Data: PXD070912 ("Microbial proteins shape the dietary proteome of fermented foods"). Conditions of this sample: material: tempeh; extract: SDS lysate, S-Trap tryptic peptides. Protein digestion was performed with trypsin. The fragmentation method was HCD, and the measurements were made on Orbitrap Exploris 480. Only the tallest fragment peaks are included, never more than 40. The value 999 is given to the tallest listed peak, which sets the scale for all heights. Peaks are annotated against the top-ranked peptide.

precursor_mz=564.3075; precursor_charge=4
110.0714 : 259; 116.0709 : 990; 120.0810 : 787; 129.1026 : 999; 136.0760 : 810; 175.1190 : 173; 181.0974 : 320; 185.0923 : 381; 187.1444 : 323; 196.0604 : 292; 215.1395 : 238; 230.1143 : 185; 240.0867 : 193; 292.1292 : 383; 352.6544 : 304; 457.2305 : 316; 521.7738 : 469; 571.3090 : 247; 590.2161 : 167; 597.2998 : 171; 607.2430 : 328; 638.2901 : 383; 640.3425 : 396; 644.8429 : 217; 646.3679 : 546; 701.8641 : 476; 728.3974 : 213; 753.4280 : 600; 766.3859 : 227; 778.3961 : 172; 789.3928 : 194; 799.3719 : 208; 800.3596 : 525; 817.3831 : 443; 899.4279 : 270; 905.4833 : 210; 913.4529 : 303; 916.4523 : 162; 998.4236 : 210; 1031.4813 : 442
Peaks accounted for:
- 175.1190: y1
- 905.4833: y8
- 521.7738: y9^2
- 571.3090: y10^2
- 644.8429: y11^2
- 701.8641: y12^2
- 728.3974: y19^3
- 640.3425: b6
- 753.4280: b7
- 110.0714: Imm-H
- 120.0810: Imm-F
Ranked matches:
* ASIRPDIVNFVHSNISKNSR | fairly confident
PTMs: none; Formula: C97H160N32O30; Calculated mass: 2253.1978 Da; Precursor mass error: +1.4 ppm; Matched intensity: 28%; Bonds covered: 9 of 19